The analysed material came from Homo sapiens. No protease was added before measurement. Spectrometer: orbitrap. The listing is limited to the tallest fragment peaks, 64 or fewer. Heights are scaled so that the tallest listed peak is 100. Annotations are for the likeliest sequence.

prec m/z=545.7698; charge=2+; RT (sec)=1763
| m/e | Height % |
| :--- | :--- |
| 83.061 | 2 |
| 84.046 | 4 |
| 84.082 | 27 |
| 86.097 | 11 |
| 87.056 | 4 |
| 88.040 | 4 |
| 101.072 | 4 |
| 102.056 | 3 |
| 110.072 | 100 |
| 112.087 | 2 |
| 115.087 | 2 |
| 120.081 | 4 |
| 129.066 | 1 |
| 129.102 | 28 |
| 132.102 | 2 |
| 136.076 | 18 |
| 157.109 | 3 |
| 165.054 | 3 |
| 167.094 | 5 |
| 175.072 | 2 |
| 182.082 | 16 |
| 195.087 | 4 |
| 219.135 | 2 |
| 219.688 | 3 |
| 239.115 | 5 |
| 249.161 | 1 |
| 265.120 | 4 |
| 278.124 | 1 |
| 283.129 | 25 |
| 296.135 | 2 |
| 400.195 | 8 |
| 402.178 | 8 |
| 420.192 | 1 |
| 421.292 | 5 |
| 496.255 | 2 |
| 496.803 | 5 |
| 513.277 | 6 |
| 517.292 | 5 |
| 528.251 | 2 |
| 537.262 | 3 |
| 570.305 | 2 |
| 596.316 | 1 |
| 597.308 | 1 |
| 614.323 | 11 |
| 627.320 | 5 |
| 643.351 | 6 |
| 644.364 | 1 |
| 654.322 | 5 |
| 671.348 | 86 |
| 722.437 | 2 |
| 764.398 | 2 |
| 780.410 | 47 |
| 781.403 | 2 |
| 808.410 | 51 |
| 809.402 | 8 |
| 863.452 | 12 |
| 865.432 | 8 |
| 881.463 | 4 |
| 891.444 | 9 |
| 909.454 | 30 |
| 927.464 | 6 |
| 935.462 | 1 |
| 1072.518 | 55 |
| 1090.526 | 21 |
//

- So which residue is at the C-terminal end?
  Y (tyrosine).

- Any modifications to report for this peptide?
  None.

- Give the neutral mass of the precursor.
  Take the m/z, subtract 1.00728, multiply what remains by 2, and you get 1089.525 Da.

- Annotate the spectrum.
  182.082: y1
283.129: y2
420.192: y3
400.195: b3
513.277: b4
614.323: b5
671.348: b6
808.410: b7
909.454: b8
265.120: y2-H2O
402.178: y3-H2O
496.255: b4-NH3
596.316: b5-H2O
654.322: b6-NH3
891.444: b8-H2O
643.351: a6
780.410: a7
881.463: a8
537.262: precursor-NH3²⁺
1090.526: precursor
167.094: internal-GH-CO
195.087: internal-GH
239.115: internal-HT
278.124: internal-TGH-H2O
296.135: internal-TGH
84.046: imm. E-H2O
86.097: imm. L/I
87.056: imm. N
102.056: imm. E
110.072: imm. H
112.087: imm. R-NH3
136.076: imm. Y

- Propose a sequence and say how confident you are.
  RNEITGHTY
Certainty: near certain